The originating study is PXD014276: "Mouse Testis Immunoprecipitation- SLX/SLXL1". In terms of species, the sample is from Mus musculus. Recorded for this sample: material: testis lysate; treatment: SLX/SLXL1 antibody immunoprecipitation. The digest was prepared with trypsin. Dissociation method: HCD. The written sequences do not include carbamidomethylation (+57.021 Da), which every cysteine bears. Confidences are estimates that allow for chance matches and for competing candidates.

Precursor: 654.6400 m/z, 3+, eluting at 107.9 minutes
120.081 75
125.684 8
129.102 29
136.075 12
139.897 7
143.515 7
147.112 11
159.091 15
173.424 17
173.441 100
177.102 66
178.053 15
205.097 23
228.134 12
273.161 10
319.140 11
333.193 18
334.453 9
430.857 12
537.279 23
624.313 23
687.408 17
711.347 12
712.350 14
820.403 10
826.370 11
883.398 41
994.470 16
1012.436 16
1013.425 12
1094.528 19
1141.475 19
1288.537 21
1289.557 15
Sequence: GFLNNKFEEGDSSGFWK (99%)
Mods: none | Chemical formula: C90H124N22O28 | Explained intensity: 57% | Protein: ATP-dependent RNA helicase DDX4 (Ddx4, Q61496) | Location: 70-86 | Species: Mus musculus | Measured neutral mass: 1960.898 Da | Stretches of unproven order: G1-F2, L3-K6, G14-F15
Peak assignments: 120.081 is immonium F | 129.102 is y1-H2O | 147.112 is y1 | 159.091 is immonium W | 177.102 is a2 | 205.097 is b2 | 228.134 is int LN | 333.193 is y2 | 537.279 is y4 | 624.313 is y5 | 711.347 is y6 | 826.370 is y7 | 883.398 is y8 | 1012.436 is y9 | 1141.475 is y10 | 1288.537 is y11